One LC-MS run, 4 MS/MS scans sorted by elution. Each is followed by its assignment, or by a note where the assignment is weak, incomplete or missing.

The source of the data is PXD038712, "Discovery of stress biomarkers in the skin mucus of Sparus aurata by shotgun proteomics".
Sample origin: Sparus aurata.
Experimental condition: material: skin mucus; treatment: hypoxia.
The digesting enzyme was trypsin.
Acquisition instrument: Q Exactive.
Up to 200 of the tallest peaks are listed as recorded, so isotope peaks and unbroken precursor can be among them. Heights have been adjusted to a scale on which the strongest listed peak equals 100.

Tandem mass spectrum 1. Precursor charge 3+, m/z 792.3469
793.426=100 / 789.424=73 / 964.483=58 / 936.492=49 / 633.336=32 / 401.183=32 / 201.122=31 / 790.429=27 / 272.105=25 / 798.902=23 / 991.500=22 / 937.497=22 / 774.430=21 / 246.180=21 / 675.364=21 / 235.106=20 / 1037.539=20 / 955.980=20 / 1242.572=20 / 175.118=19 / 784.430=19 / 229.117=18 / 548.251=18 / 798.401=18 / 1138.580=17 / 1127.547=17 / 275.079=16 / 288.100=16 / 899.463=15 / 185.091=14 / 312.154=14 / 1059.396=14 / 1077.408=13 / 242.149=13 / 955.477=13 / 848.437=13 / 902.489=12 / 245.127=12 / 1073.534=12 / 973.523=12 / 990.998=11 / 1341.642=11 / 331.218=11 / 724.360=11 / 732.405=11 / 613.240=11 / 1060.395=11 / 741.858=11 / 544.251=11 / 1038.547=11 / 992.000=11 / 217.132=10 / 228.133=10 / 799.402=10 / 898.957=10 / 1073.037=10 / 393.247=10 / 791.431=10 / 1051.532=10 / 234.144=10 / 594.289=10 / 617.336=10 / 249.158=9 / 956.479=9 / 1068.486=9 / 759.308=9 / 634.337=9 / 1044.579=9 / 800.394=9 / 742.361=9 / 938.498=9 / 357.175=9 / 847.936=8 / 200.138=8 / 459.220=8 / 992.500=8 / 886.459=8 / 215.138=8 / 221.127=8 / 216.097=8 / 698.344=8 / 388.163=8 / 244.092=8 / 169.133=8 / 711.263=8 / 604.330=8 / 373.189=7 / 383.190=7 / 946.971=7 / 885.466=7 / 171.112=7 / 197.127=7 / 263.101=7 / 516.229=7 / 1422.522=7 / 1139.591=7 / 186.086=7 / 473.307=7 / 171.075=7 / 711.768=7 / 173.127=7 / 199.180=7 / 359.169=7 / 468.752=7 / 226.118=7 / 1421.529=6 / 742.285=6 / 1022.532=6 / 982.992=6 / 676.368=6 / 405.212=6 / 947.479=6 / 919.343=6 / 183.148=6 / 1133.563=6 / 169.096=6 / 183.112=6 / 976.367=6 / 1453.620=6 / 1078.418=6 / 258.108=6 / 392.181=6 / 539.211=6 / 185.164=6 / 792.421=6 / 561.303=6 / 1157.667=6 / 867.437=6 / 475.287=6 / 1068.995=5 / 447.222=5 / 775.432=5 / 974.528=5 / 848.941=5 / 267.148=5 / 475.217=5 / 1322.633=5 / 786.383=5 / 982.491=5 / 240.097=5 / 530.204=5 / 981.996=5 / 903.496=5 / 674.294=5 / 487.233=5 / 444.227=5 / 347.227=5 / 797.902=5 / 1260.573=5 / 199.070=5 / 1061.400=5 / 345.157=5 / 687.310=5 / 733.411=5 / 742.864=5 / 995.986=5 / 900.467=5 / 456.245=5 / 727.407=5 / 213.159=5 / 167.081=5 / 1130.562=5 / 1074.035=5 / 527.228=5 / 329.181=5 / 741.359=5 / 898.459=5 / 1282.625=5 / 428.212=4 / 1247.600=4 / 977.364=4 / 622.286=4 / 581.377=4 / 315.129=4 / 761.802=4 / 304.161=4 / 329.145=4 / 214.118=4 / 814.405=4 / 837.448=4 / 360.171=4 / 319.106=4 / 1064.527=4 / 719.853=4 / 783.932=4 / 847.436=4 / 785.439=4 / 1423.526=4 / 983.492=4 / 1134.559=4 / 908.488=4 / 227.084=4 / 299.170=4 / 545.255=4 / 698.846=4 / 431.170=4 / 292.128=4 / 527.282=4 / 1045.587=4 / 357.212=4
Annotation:
m/z 246.18: y2
m/z 473.31: y4
m/z 633.34: y5
m/z 732.41: y6
m/z 789.42: y7
m/z 936.49: y8
m/z 468.75: y8^2+
m/z 1037.54: y9
m/z 1138.58: y10
m/z 272.11: b2
m/z 516.23: b4
m/z 759.31: b6
m/z 919.34: b7
m/z 976.37: b8
m/z 1077.41: b9
m/z 539.21: b9^2+
m/z 613.24: b5-17
m/z 742.29: b6-17
m/z 1059.40: b9-18
m/z 530.20: b9-18^2+
m/z 1421.53: b12-18
m/z 711.26: b12-18^2+
m/z 319.11: int C[Carbamidomethyl]GT
m/z 359.17: int PFN
m/z 388.16: int C[Carbamidomethyl]NI
m/z 405.21: int TFGV
m/z 431.17: int GVC[Carbamidomethyl]N
m/z 487.23: int VC[Carbamidomethyl]NI
m/z 634.34: y5 M+1
m/z 711.77: b12-18^2+ M+1
m/z 733.41: y6 M+1
m/z 790.43: y7 M+1
m/z 791.43: y7 M+2
m/z 937.50: y8 M+1
m/z 938.50: y8 M+2
m/z 977.36: b8 M+1
m/z 1038.55: y9 M+1
m/z 1060.40: b9-18 M+1
m/z 1061.40: b9-18 M+2
m/z 1078.42: b9 M+1
m/z 1139.59: y10 M+1
m/z 1422.52: b12-18 M+1
m/z 1423.53: b12-18 M+2
Candidates, best first:
#1 C[Pyro-carbamidomethyl]KPFNEC[Carbamidomethyl]GTC[Carbamidomethyl]TTFGVC[Carbamidomethyl]NIVK (confidence 0.75)
Precursor neutral mass: 2374.019 Da

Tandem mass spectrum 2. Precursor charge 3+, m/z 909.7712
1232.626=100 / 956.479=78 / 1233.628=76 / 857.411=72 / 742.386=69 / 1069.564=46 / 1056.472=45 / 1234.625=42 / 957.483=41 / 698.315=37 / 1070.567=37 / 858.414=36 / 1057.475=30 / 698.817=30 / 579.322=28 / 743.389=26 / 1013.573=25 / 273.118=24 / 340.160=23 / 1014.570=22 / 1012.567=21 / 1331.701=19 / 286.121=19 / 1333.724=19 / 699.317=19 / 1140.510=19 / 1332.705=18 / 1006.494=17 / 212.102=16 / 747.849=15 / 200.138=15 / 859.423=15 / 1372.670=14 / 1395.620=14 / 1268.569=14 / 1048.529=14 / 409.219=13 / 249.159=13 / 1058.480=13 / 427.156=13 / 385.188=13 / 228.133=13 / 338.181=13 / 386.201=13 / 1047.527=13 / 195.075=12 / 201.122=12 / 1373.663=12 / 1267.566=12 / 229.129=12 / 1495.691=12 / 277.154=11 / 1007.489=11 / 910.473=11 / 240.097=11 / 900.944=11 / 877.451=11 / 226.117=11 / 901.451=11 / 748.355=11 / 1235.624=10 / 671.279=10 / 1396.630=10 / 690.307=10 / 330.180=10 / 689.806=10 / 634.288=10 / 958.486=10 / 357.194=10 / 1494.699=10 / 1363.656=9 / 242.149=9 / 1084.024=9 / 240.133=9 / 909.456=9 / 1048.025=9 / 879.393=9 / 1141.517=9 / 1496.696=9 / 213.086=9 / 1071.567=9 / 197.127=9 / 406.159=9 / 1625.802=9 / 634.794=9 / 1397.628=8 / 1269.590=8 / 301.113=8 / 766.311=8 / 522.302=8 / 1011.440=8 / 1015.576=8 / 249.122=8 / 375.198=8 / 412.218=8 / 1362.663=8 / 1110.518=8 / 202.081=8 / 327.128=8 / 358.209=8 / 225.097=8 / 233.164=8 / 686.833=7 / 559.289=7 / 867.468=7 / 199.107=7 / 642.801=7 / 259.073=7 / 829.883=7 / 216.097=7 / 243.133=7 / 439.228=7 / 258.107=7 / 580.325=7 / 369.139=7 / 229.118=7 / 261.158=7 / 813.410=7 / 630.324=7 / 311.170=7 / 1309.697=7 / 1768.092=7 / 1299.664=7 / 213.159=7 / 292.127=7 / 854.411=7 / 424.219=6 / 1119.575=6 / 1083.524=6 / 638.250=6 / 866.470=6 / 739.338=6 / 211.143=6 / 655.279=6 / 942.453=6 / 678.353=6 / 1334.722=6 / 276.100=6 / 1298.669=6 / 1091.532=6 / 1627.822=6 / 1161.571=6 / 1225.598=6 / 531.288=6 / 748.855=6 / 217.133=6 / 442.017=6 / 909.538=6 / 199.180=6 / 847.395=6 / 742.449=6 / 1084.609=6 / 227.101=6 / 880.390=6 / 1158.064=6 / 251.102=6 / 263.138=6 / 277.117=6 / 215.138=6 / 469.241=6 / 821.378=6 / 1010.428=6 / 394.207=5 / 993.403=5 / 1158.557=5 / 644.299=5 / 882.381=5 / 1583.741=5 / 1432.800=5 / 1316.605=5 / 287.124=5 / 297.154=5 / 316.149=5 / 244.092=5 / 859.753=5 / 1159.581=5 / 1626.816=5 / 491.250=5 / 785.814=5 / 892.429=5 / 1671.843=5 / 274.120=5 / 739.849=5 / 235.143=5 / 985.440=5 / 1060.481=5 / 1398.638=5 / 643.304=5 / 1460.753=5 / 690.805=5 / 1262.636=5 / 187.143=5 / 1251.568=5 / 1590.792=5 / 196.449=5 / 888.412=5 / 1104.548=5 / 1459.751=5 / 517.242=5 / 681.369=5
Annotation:
m/z 338.18: y2
m/z 409.22: y3
m/z 522.30: y4
m/z 579.32: y5
m/z 742.39: y6
m/z 857.41: y7
m/z 956.48: y8
m/z 1069.56: y9
m/z 1232.63: y10
m/z 1331.70: y11
m/z 1459.75: y12
m/z 273.12: b3
m/z 386.20: b4
m/z 517.24: b5
m/z 630.32: b6
m/z 854.41: b8
m/z 1056.47: b10
m/z 1267.57: b12
m/z 634.29: b12^2+
m/z 1395.62: b13
m/z 698.32: b13^2+
m/z 1494.70: b14
m/z 747.85: b14^2+
m/z 689.81: b13-17^2+
m/z 739.34: b14-17^2+
m/z 358.21: a4
m/z 1363.66: precursor^2+
m/z 200.14: int NL-28
m/z 201.12: int LS
m/z 202.08: int SN
m/z 212.10: int PN
m/z 213.09: int DP
m/z 213.16: int LV
m/z 225.10: int SH
m/z 228.13: int NL
m/z 235.14: int VY-28
m/z 242.15: int GLA
m/z 249.16: int YL-28
m/z 263.14: int VY
m/z 277.15: int YL
m/z 327.13: int DPN
m/z 340.16: int PNQ
m/z 427.16: int SHSD
m/z 439.23: int PNQV
m/z 491.25: int YLVD
m/z 274.12: b3 M+1
m/z 580.33: y5 M+1
m/z 634.79: b12^2+ M+1
m/z 690.31: b13-17^2+ M+1
m/z 690.81: b13-17^2+ M+2
m/z 698.82: b13^2+ M+1
m/z 699.32: b13^2+ M+2
m/z 743.39: y6 M+1
m/z 748.36: b14^2+ M+1
m/z 748.86: b14^2+ M+2
m/z 858.41: y7 M+1
m/z 859.42: y7 M+2
m/z 957.48: y8 M+1
m/z 958.49: y8 M+2
m/z 1057.48: b10 M+1
m/z 1058.48: b10 M+2
m/z 1070.57: y9 M+1
m/z 1071.57: y9 M+2
m/z 1233.63: y10 M+1
m/z 1234.63: y10 M+2
m/z 1235.62: y10 M+3
m/z 1268.57: b12 M+1
m/z 1332.71: y11 M+1
m/z 1396.63: b13 M+1
m/z 1397.63: b13 M+2
m/z 1398.64: b13 M+3
m/z 1460.75: y12 M+1
m/z 1495.69: b14 M+1
m/z 1496.70: b14 M+2
Candidates, best first:
#1 ASNLMLSHSDPNQVYLVDYGLAYR via the M+1 peak (confidence 0.90)
Protein match: non-specific serine/threonine protein kinase (VRK1, A0A671XG79) | Precursor neutral mass: 2726.292 Da (M+1 peak)

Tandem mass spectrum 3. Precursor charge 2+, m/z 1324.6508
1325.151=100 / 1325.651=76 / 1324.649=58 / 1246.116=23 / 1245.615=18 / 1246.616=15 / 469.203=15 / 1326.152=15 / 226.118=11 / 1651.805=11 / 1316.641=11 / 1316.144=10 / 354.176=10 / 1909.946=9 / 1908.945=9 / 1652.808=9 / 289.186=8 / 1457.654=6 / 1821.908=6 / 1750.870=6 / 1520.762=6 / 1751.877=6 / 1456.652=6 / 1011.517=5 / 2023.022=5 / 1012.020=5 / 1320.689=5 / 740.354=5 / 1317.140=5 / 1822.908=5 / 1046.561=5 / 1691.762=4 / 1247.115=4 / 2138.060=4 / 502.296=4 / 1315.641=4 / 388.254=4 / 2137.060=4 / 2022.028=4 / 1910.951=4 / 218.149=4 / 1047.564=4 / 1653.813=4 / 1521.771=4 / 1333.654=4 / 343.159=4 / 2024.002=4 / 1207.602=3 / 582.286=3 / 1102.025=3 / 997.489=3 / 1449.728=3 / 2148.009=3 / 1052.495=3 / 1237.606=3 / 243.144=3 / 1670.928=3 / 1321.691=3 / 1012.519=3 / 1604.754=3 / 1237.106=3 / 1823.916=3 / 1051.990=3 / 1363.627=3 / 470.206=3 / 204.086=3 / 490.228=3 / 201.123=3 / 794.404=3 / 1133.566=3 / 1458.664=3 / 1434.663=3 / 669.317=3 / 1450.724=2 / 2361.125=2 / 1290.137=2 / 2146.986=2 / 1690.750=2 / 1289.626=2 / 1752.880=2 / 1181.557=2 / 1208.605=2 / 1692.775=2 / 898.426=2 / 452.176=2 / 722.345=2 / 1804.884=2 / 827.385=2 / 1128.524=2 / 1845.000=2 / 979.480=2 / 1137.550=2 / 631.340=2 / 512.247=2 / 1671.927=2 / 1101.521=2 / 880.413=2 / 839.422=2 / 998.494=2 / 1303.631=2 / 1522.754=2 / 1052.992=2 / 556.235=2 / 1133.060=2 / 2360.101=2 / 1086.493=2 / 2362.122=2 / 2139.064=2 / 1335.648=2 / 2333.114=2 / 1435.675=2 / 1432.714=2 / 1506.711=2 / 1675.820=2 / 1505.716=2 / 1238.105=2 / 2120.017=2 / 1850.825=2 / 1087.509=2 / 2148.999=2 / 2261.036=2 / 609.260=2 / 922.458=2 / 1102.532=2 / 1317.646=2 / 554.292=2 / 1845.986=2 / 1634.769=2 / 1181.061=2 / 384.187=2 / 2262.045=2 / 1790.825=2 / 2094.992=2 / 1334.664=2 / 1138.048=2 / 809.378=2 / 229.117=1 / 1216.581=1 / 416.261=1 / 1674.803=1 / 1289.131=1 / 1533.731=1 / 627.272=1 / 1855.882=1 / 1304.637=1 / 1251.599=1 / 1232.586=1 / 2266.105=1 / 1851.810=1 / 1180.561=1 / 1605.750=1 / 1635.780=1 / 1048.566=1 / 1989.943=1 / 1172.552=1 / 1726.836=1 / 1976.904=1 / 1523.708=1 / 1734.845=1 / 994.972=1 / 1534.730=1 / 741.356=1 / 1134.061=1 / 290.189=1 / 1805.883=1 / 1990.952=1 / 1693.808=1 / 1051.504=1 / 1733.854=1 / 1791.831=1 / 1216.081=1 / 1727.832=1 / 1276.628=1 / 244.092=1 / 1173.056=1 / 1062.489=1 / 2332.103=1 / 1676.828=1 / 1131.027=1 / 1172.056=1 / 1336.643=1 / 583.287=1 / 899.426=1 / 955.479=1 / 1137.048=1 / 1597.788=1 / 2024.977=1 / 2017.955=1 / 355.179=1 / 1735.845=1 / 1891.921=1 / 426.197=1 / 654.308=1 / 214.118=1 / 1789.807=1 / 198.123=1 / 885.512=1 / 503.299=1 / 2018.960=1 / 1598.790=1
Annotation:
m/z 218.15: y2
m/z 289.19: y3
m/z 388.25: y4
m/z 502.30: y5
m/z 631.34: y6
m/z 794.40: y7
m/z 922.46: y8
m/z 1051.50: y9
m/z 1207.60: y10
m/z 1320.69: y11
m/z 1449.73: y12
m/z 1520.76: y13
m/z 1651.81: y14
m/z 1750.87: y15
m/z 1821.91: y16
m/z 1908.95: y17
m/z 2022.03: y18
m/z 1011.52: y18^2+
m/z 2137.06: y19
m/z 1133.06: y20^2+
m/z 1245.62: y22^2+
m/z 1289.13: y23^2+
m/z 384.19: b4
m/z 512.25: b5
m/z 627.27: b6
m/z 740.35: b7
m/z 827.39: b8
m/z 898.43: b9
m/z 997.49: b10
m/z 1128.52: b11
m/z 1597.79: b15
m/z 1726.84: b16
m/z 2017.96: b18
m/z 2146.99: b19
m/z 2261.04: b20
m/z 1131.03: b20^2+
m/z 2360.10: b21
m/z 1180.56: b21^2+
m/z 1216.08: b22^2+
m/z 1251.60: b23^2+
m/z 201.12: y2-17
m/z 1432.71: y12-17
m/z 1634.77: y14-17
m/z 1733.85: y15-17
m/z 1804.88: y16-17
m/z 1891.92: y17-17
m/z 2120.02: y19-17
m/z 1237.11: y22-17^2+
m/z 609.26: b6-18
m/z 722.35: b7-18
m/z 809.38: b8-18
m/z 880.41: b9-18
m/z 979.48: b10-18
m/z 1172.06: b21-17^2+
m/z 2332.10: a21
m/z 1315.64: precursor-18^2+
m/z 1316.14: precursor-17^2+
m/z 1324.65: precursor^2+
m/z 198.12: int PQ-28
m/z 214.12: int NV
m/z 226.12: int PQ
m/z 229.12: int DL
m/z 244.09: int QD
m/z 343.16: int ENV
m/z 354.18: int PQQ
m/z 469.20: int PQQD
m/z 582.29: int PQQDL
m/z 669.32: int PQQDLS
m/z 290.19: y3 M+1
m/z 355.18: int PQQ M+1
m/z 470.21: int PQQD M+1
m/z 503.30: y5 M+1
m/z 583.29: int PQQDL M+1
m/z 741.36: b7 M+1
m/z 899.43: b9 M+1
m/z 998.49: b10 M+1
m/z 1012.02: y18^2+ M+1
m/z 1012.52: y18^2+ M+2
m/z 1133.57: y20^2+ M+1
m/z 1134.06: y20^2+ M+2
m/z 1172.55: b21-17^2+ M+1
m/z 1173.06: b21-17^2+ M+2
m/z 1181.06: b21^2+ M+1
m/z 1181.56: b21^2+ M+2
m/z 1208.61: y10 M+1
m/z 1216.58: b22^2+ M+1
m/z 1237.61: y22-17^2+ M+1
m/z 1238.11: y22-17^2+ M+2
m/z 1246.12: y22^2+ M+1
m/z 1246.62: y22^2+ M+2
m/z 1247.12: y22^2+ M+3
m/z 1289.63: y23^2+ M+1
m/z 1290.14: y23^2+ M+2
m/z 1316.64: precursor-17^2+ M+1
m/z 1317.14: precursor-17^2+ M+2
m/z 1317.65: precursor-17^2+ M+3
m/z 1321.69: y11 M+1
m/z 1325.15: precursor^2+ M+1
m/z 1325.65: precursor^2+ M+2
m/z 1326.15: precursor^2+ M+3
m/z 1450.72: y12 M+1
m/z 1521.77: y13 M+1
m/z 1598.79: b15 M+1
m/z 1635.78: y14-17 M+1
m/z 1652.81: y14 M+1
m/z 1653.81: y14 M+2
m/z 1727.83: b16 M+1
m/z 1734.85: y15-17 M+1
m/z 1735.85: y15-17 M+2
m/z 1751.88: y15 M+1
m/z 1752.88: y15 M+2
m/z 1805.88: y16-17 M+1
m/z 1822.91: y16 M+1
m/z 1823.92: y16 M+2
m/z 1909.95: y17 M+1
m/z 1910.95: y17 M+2
m/z 2018.96: b18 M+1
m/z 2023.02: y18 M+1
m/z 2138.06: y19 M+1
m/z 2139.06: y19 M+2
m/z 2262.05: b20 M+1
m/z 2333.11: a21 M+1
m/z 2361.13: b21 M+1
m/z 2362.12: b21 M+2
Candidates, best first:
#1 ASPQQDLSAVMAEIREQYENVAAK (confidence 0.99)
Protein match: Keratin 15 (krt94, A0A671TYG0) | Precursor neutral mass: 2647.287 Da

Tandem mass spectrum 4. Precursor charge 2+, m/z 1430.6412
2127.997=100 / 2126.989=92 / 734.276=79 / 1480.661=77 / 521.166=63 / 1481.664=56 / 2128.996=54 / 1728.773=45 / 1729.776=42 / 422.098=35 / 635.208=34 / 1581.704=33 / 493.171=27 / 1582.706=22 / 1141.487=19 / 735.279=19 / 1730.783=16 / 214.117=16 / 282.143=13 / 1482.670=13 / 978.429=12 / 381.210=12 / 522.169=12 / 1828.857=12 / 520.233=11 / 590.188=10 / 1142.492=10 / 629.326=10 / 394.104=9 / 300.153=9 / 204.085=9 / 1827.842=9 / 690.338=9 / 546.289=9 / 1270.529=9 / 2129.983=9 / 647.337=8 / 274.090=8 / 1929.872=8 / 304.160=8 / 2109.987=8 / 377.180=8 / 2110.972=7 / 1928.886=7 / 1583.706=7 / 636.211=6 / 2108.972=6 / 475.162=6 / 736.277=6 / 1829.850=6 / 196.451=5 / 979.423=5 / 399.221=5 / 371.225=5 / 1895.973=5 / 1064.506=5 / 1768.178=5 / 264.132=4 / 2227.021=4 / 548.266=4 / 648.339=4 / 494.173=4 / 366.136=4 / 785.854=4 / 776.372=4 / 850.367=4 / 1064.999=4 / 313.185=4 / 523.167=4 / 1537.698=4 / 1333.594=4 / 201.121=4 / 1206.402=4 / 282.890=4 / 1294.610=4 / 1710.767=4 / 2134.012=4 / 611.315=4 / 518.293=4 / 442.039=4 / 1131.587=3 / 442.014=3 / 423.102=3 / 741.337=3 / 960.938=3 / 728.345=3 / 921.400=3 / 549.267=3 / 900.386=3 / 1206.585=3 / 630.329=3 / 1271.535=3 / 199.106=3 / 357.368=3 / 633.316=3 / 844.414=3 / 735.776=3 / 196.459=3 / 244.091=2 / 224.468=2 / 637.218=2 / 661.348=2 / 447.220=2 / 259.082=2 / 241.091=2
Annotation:
m/z 304.16: y2
m/z 520.23: y4
m/z 633.32: y5
m/z 690.34: y6
m/z 850.37: y7
m/z 921.40: y8
m/z 978.43: y9
m/z 1141.49: y10
m/z 1270.53: y11
m/z 1480.66: y13
m/z 1581.70: y14
m/z 1728.77: y15
m/z 1827.84: y16
m/z 1928.89: y17
m/z 2126.99: y19
m/z 422.10: b3
m/z 521.17: b4
m/z 635.21: b5
m/z 734.28: b6
m/z 1710.77: y15-18
m/z 2108.97: y19-18
m/z 394.10: a3
m/z 493.17: a4
m/z 199.11: int PT
m/z 201.12: int TV
m/z 214.12: int VN
m/z 282.14: int PTT-18
m/z 300.15: int PTT
m/z 313.19: int VNV
m/z 377.18: int YVN
m/z 399.22: int VPTT
m/z 546.29: int PTTVF
m/z 647.34: int PTTVFT
m/z 423.10: b3 M+1
m/z 494.17: a4 M+1
m/z 522.17: b4 M+1
m/z 636.21: b5 M+1
m/z 637.22: b5 M+2
m/z 648.34: int PTTVFT M+1
m/z 735.28: b6 M+1
m/z 736.28: b6 M+2
m/z 1142.49: y10 M+1
m/z 1271.54: y11 M+1
m/z 1481.66: y13 M+1
m/z 1482.67: y13 M+2
m/z 1582.71: y14 M+1
m/z 1583.71: y14 M+2
m/z 1729.78: y15 M+1
m/z 1730.78: y15 M+2
m/z 1828.86: y16 M+1
m/z 1829.85: y16 M+2
m/z 2109.99: y19-18 M+1
m/z 2110.97: y19-18 M+2
m/z 2128.00: y19 M+1
m/z 2129.00: y19 M+2
m/z 2129.98: y19 M+3
Candidates, best first:
#1 C[Pyro-carbamidomethyl]DYVNVPTTVFTPLEYGAC[Carbamidomethyl]GLSEER (confidence 0.70)
Precursor neutral mass: 2859.268 Da